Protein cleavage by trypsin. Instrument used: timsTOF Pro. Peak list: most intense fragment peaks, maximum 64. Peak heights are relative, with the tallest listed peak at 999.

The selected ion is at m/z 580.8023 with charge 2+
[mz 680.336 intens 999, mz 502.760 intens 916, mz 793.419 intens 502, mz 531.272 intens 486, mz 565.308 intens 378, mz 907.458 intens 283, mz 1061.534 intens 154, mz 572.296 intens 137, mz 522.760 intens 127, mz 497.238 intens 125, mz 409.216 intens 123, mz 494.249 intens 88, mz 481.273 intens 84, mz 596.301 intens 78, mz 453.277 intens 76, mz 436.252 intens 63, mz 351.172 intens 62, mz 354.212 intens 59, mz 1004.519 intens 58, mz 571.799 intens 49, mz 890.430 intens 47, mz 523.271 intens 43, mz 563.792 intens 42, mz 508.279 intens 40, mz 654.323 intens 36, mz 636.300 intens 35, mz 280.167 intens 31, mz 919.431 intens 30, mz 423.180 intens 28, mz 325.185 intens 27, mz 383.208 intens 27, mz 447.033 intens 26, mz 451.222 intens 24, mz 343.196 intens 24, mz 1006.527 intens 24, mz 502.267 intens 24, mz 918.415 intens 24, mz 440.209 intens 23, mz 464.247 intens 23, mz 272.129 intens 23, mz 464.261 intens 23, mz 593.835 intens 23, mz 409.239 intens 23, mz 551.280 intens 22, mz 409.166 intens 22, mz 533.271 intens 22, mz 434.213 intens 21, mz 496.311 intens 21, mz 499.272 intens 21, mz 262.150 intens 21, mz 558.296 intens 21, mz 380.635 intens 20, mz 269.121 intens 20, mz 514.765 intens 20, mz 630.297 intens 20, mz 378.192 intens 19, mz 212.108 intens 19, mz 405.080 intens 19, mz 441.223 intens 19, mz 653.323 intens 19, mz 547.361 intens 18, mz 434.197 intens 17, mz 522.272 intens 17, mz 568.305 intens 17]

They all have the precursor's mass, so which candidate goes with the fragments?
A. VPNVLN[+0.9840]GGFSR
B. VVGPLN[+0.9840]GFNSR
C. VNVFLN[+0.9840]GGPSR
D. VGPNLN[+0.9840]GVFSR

Option D. Match counts for b and y ions: 5 for A, 4 for B, 3 for C and 14 for D.

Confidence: 90%
Marked peaks: 262.15 -> y2 +SR, 409.22 -> y3 +F, 508.28 -> y4 +V, 565.31 -> y5 +G, 680.34 -> y6 +N[+0.9840], 793.42 -> y7 +L, 907.46 -> y8 +N, 1004.52 -> y9 +P, 502.76 -> y9++, 1061.53 -> y10 +G, 531.27 -> y10++, 481.27 -> b5, 596.30 -> b6 +N[+0.9840], 653.32 -> b7 +G, 890.43 -> y8-NH3, 494.25 -> y9-NH3++, 522.27 -> y10-H2O++, 522.76 -> y10-NH3++, 464.25 -> b5-NH3, 636.30 -> b7-NH3, 453.28 -> a5, 568.31 -> a6, 571.80 -> p-H2O++, 572.30 -> p-NH3++, 269.12 -> internal-GPN, 325.19 -> internal-PNL, 440.21 -> internal-PNLN[+0.9840]